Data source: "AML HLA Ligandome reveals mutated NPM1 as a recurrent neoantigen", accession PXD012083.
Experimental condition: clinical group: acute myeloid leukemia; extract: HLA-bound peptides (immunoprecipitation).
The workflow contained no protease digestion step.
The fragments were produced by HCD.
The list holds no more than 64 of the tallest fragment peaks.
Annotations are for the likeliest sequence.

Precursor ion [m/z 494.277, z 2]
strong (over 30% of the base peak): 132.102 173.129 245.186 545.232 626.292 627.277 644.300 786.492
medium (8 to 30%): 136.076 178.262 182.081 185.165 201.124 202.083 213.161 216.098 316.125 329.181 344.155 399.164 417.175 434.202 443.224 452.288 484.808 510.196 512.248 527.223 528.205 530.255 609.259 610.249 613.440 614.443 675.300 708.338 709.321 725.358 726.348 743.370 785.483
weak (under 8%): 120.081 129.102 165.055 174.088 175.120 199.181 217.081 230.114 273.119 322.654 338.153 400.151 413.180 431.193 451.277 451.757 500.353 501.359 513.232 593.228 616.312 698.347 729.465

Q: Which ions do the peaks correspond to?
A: {"132.102": "y1 +L", "245.186": "y2 +L", "202.083": "b2 +NS", "316.125": "b3 +N", "417.175": "b4 +T", "545.232": "b5 +Q", "644.300": "b6 +V", "743.370": "b7 +V", "399.164": "b4-H2O", "400.151": "b4-NH3", "527.223": "b5-H2O", "528.205": "b5-NH3", "626.292": "b6-H2O", "627.277": "b6-NH3", "725.358": "b7-H2O", "726.348": "b7-NH3", "174.088": "a2", "185.165": "internal VL-CO", "213.161": "internal VL", "216.098": "internal NT", "230.114": "internal TQ", "329.181": "internal TQV", "344.155": "internal NTQ", "431.193": "internal SNTQ", "443.224": "internal NTQV"}

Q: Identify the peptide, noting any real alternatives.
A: NSNTQVVLL (99%)

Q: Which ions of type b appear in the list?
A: b2, b3, b4, b5, b6 and b7.